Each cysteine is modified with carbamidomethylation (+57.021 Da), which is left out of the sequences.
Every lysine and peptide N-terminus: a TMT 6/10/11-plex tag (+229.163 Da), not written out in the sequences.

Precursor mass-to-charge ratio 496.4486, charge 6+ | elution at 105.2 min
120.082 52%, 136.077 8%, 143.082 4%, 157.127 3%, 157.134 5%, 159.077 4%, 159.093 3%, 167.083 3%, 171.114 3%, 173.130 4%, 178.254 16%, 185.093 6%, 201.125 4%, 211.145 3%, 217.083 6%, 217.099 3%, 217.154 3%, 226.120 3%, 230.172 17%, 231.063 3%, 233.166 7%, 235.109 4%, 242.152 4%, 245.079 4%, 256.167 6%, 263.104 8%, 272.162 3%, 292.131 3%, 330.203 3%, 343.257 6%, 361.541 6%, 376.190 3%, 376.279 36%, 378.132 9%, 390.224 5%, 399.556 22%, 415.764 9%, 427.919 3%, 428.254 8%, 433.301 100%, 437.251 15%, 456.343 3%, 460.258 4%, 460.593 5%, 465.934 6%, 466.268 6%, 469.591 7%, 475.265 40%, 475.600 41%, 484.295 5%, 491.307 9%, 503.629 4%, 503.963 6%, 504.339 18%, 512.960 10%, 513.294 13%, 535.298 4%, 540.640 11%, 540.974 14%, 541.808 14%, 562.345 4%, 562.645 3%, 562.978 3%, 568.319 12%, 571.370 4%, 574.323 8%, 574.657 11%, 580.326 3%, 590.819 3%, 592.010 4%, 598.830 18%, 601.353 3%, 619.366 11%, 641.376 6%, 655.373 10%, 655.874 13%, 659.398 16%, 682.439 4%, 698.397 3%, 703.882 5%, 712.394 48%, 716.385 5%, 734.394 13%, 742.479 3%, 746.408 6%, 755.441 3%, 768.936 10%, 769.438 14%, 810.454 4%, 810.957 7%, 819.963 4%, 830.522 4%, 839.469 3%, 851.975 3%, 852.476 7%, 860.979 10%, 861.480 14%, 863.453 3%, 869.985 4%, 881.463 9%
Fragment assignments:
ion	m/z
y_1	376.28
y_2	433.30
y_2++	217.15
y_3	504.34
y_4	619.37
y_5	734.39
y_6	881.46
b_3	830.52
b_3++	415.76
b_4++	484.30
b_5++	541.81
b_5+++	361.54
b_6++	598.83
b_6+++	399.56
b_7++	655.37
b_7+++	437.25
b_8++	712.39
b_8+++	475.27
b_9++	768.94
b_9+++	512.96
b_11++	869.99
b_11+++	580.33
b_15+++	698.40
y_4-H2O	601.35
y_5-H2O	716.39
y_6-H2O	863.45
b_8-NH3++	703.88
b_10-H2O++	810.45
b_11-H2O++	860.98
b_11-NH3++	861.48
int AA	143.08
int VA	171.11
int TV-CO	173.13
int TV	201.13
int DD	231.06
int FD-CO	235.11
int VAA	242.15
int AAL	256.17
int FD	263.10
int TVA	272.16
int LFD	376.19
int FDD	378.13
Imm-F	120.08
whole tag	230.17
b_8+++ isotope	475.60
b_9+++ isotope	513.29
b_7++ isotope	655.87
b_9++ isotope	769.44
b_10-H2O++ isotope	810.96
Peptide: QKDHDNLNITTVAALFDDAGK, firm, 99%
Modified residues: only the fixed ones; Molecular formula: C122[13C]12H216N31[15N]3O41; Precursor error: +10.2 ppm; Matched intensity: 70%; Bonds covered: 14 of 20; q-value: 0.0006; Order not fixed by the main ion series: Q1-D3, V12-L15

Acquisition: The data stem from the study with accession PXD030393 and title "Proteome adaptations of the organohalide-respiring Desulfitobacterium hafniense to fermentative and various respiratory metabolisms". The origin of the sample is Desulfitobacterium hafniense DCB-2. Experimental condition: strain: DCB-2; material: cells; extract: OFF-Gel peptide fraction; fraction: 01. Protein cleavage by trypsin. Acquisition details: instrument Orbitrap Fusion Lumos, fragmentation HCD.